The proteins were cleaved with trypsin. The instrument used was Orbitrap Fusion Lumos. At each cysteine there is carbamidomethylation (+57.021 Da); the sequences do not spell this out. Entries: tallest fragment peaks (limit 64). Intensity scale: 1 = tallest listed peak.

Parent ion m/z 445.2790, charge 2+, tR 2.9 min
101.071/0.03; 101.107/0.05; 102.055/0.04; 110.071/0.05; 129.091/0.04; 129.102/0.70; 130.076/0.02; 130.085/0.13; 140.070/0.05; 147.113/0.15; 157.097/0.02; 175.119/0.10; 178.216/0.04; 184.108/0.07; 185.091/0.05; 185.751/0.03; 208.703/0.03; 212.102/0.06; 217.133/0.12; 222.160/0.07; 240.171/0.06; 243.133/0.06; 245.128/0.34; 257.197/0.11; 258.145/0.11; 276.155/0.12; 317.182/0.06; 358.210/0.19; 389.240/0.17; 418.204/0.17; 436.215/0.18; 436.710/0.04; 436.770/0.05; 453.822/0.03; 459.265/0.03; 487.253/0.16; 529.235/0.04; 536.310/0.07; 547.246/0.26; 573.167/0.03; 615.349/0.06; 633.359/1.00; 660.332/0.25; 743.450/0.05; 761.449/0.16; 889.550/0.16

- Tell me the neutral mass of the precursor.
  Take the m/z, subtract 1.00728, multiply what remains by 2, and you get 888.543 Da.

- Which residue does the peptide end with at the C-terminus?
  Lysine [K].

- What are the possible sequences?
  KKPFIEK
Confidence in the match: 0.99

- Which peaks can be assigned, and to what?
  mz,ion
147.113,y1 +K
276.155,y2 +E
389.240,y3 +I
536.310,y4 +F
633.359,y5 +P
317.182,y5^2
761.449,y6 +K
257.197,b2 +KK
743.450,b6
129.102,y1-H2O
130.085,y1-NH3
258.145,y2-H2O
615.349,y5-H2O
240.171,b2-NH3
101.107,a1
436.770,precursor-NH3^2
889.550,precursor
217.133,int. PF-CO
243.133,int. IE
245.128,int. PF
358.210,int. PFI
487.253,int. PFIE
102.055,Imm-E